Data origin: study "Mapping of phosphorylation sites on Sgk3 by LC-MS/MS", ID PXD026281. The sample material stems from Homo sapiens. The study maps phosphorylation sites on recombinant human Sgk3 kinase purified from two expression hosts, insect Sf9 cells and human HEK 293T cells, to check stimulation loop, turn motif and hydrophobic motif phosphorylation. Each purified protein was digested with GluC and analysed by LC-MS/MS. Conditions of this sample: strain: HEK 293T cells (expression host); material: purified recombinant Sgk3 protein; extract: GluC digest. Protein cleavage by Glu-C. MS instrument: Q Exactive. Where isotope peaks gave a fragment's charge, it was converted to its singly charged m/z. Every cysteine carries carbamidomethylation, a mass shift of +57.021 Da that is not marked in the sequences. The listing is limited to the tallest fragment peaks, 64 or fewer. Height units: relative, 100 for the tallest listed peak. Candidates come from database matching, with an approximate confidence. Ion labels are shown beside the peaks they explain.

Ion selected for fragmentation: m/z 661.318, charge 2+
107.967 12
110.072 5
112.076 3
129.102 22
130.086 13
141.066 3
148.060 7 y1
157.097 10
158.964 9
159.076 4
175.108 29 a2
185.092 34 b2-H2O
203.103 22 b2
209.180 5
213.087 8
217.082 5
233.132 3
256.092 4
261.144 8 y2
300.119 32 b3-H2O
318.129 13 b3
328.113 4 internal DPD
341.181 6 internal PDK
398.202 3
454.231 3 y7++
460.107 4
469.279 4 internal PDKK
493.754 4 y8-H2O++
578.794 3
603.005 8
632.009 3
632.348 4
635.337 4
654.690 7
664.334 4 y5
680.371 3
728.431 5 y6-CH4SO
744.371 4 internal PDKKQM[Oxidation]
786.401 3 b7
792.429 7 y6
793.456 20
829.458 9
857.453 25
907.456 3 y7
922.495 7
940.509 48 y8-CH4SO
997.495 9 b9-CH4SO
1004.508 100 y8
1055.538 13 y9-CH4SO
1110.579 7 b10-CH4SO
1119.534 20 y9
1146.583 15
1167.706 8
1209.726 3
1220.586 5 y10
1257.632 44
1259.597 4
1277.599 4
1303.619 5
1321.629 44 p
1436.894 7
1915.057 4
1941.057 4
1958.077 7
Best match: TTDPDKKQM[Oxidation]LE
Certainty: 99%
Lower-ranked matches: none in contention
Modifications: oxidation on M9
Monoisotopic mass: 1320.6231 Da
Intensity explained: 59%
Species: Homo sapiens
Neutral mass: 1320.621 Da
Stretches of unproven order: Q8-M9